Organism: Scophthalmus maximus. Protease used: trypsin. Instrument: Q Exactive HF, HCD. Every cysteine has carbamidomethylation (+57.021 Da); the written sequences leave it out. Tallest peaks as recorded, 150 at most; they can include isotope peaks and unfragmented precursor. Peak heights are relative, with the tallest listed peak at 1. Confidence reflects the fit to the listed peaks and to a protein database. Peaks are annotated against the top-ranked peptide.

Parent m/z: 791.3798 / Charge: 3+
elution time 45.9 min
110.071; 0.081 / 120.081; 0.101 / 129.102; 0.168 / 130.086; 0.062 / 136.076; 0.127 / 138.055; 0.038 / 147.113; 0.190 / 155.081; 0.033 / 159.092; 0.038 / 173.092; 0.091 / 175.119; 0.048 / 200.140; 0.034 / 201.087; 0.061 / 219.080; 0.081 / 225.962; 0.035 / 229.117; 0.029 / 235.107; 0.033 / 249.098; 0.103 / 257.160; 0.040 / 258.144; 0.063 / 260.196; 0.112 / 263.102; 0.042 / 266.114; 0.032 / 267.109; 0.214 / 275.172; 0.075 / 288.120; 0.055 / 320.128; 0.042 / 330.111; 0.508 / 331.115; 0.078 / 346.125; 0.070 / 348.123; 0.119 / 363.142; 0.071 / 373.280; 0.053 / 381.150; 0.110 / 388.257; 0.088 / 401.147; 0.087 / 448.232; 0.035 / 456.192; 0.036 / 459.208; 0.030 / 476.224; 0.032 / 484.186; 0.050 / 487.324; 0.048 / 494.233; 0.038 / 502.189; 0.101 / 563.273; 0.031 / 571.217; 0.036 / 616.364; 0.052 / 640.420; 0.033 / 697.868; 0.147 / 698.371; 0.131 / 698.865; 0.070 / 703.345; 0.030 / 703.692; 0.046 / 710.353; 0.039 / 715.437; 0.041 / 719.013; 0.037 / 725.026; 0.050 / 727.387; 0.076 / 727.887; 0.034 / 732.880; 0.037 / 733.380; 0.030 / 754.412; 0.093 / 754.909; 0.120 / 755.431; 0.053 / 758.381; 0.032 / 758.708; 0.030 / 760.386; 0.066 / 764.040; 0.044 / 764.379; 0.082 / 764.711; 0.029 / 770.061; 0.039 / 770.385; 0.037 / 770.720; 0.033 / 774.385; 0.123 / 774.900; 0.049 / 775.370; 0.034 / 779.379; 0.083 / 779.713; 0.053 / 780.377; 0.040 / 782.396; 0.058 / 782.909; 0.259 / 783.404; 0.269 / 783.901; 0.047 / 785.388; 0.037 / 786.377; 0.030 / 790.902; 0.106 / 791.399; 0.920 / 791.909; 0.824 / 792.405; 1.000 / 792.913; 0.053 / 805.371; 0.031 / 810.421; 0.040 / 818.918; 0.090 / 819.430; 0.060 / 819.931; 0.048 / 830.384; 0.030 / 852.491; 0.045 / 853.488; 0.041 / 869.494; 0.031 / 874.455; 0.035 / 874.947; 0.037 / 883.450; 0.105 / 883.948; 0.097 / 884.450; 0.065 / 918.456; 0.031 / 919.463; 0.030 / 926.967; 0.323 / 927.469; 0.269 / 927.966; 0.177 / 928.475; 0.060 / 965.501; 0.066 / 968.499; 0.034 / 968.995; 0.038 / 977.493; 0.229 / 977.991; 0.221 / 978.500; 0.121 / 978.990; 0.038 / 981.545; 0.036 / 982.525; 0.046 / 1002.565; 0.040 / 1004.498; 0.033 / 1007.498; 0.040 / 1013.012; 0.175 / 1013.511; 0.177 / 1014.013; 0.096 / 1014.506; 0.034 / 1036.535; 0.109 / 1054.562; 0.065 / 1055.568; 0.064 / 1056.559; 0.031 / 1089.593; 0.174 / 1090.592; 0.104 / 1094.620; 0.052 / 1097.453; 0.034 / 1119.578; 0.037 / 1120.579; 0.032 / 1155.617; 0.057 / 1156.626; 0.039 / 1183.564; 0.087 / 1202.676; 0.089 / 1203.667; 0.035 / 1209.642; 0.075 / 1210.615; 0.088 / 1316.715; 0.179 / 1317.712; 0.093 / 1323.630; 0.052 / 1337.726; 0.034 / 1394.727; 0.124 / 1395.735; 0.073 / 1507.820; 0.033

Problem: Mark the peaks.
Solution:
  110.071 imm H
  129.102 y1-H2O
  130.086 y1-NH3
  147.113 y1
  173.092 a2
  201.087 b2
  219.080 internal-AM[+15.9949]
  229.117 internal-DL
  257.160 y2-H2O
  258.144 y2-NH3
  275.172 y2
  320.128 a3
  330.111 b3-H2O
  331.115 b3-H2O M+1
  346.125 internal-SEE
  348.123 b3
  388.257 y3
  401.147 b4-H2O
  459.208 internal-SEEL
  487.324 y4
  502.189 b5-H2O
  616.364 y5
  697.868 y12++
  698.371 y12++ M+1
  715.437 y6
  754.412 y13++
  754.909 y13++ M+1
  785.388 parent-H2O+++
  810.421 y14-NH3++
  852.491 y7
  853.488 y7 M+1
  874.455 y15-H2O++
  883.450 y15++
  883.948 y15++ M+1
  884.450 y15++ M+2
  918.456 y16-NH3++
  926.967 y16++
  927.469 y16++ M+1
  927.966 y16++ M+2
  928.475 y16++ M+3
  968.499 y17-H2O++
  968.995 y17-H2O++ M+1
  977.493 y17++
  977.991 y17++ M+1
  978.500 y17++ M+2
  981.545 y8
  1013.012 y18++
  1013.511 y18++ M+1
  1014.013 y18++ M+2
  1014.506 y18++ M+3
  1094.620 y9
  1209.642 y10
  1394.727 y12
  1395.735 y12 M+1
  1507.820 y13

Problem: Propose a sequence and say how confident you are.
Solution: EAM[+15.9949]ATSEELGQDLEHVEVLQK
Probability: 99%
Looks chimeric with: EHNLSNDTWLIIK (2+), giving y2 260.196, b2 267.109, y3 373.280, b3 381.150, b4 494.233, y8 1002.565, y9 1089.593, y10 1202.676, y11 1316.715, b11 1323.630